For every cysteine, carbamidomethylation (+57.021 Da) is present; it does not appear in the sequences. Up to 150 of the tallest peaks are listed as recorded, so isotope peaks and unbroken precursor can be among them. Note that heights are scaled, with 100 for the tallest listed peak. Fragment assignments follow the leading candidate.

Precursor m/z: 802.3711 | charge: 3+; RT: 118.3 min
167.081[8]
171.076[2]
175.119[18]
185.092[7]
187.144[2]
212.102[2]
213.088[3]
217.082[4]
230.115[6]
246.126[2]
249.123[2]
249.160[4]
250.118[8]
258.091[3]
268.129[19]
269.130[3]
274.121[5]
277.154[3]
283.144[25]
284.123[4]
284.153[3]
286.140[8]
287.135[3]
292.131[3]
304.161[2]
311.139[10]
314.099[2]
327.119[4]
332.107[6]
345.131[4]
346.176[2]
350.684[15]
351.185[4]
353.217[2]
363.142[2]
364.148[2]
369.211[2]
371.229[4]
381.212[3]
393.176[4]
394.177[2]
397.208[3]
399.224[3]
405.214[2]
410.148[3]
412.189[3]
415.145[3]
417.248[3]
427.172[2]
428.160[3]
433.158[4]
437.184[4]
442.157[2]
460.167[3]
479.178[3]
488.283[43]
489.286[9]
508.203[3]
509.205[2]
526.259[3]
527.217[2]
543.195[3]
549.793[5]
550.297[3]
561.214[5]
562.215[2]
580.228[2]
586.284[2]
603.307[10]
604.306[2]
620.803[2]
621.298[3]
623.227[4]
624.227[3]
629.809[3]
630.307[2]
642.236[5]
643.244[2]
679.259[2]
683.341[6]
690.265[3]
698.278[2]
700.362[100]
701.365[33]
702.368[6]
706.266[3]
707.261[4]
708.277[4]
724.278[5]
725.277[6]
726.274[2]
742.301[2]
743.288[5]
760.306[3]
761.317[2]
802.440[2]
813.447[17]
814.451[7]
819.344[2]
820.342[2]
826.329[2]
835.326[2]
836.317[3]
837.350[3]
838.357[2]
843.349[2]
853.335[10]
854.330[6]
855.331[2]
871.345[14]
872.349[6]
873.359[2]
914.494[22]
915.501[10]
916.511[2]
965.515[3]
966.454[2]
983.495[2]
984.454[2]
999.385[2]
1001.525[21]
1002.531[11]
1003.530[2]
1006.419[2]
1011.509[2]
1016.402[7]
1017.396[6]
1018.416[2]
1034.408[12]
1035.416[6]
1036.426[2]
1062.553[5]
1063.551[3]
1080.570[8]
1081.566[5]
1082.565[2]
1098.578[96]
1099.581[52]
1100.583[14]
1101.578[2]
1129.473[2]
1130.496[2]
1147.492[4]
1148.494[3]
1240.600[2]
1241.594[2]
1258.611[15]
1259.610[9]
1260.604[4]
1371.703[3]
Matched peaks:
175.119	y1 +R
304.161	y2 +E
417.248	y3 +L
488.283	y4 +A
603.307	y5 +D
700.362	y6 +P
350.684	y6 2+
813.447	y7 +L
914.494	y8 +T
1001.525	y9 +S
1098.578	y10 +P
549.793	y10 2+
1258.611	y11 +C
629.809	y11 2+
1371.703	y12 +L
311.139	b2 +YF
412.189	b3 +T
527.217	b4 +D
642.236	b5 +D
743.288	b6 +T
871.345	b7 +Q
1034.408	b8 +Y
1147.492	b9 +L
287.135	y2-NH3
586.284	y5-NH3
683.341	y6-NH3
1080.570	y10-H2O
1240.600	y11-H2O
1241.594	y11-NH3
620.803	y11-H2O 2+
621.298	y11-NH3 2+
725.277	b6-H2O
853.335	b7-H2O
1016.402	b8-H2O
1129.473	b9-H2O
283.144	a2
843.349	a7
1006.419	a8
167.081	int. PS-H2O
185.092	int. PS
212.102	int. TQ-H2O
213.088	int. PD
217.082	int. TD
230.115	int. TQ
246.126	int. LC-CO
249.123	int. FT
249.160	int. YL-CO
258.091	int. CP
268.129	int. PST-H2O
274.121	int. LC
277.154	int. YL
284.123	int. PDA
286.140	int. PST
292.131	int. QY
314.099	int. TDD-H2O
332.107	int. TDD
364.148	int. FTD
393.176	int. TQY
397.208	int. LPDA
399.224	int. PSTL
405.214	int. QYL
433.158	int. TDDT
437.184	int. YLC
460.167	int. DDTQ
479.178	int. FTDD
508.203	int. DTQY
269.130	int. PST-H2O M+1
351.185	y6 2+ M+1
394.177	int. TQY M+1
489.286	y4 M+1
509.205	int. DTQY M+1
550.297	y10 2+ M+1
604.306	y5 M+1
630.307	y11 2+ M+1
643.244	b5 M+1
701.365	y6 M+1
702.368	y6 M+2
814.451	y7 M+1
872.349	b7 M+1
873.359	b7 M+2
915.501	y8 M+1
916.511	y8 M+2
1002.531	y9 M+1
1003.530	y9 M+2
1035.416	b8 M+1
1036.426	b8 M+2
1081.566	y10-H2O M+1
1082.565	y10-H2O M+2
1099.581	y10 M+1
1100.583	y10 M+2
1101.578	y10 M+3
1148.494	b9 M+1
1259.610	y11 M+1
1260.604	y11 M+2
Best candidate: YFTDDTQYLCPSTLPDALER (0.99)
Modifications: only the fixed ones; Elemental formula: C106H157N25O37S; Monoisotopic mass: 2404.0893 Da; Error: +0.9 ppm; Backbone bonds with an ion: 18 of 19; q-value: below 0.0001; Neutral mass: 2404.091 Da; Stretches of unproven order: Y1-F2

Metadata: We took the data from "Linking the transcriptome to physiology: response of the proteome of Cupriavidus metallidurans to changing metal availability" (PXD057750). The sample derives from Cupriavidus metallidurans CH34. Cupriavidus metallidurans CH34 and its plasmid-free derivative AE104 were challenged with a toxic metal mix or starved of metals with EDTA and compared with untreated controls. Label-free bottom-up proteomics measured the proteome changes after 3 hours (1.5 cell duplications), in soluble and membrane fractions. Sample details: medium: Tris-buffered mineral salt medium with sodium gluconate. Proteolysis: trypsin. Spectra were acquired by HCD fragmentation; the instrument was Orbitrap Exploris 480.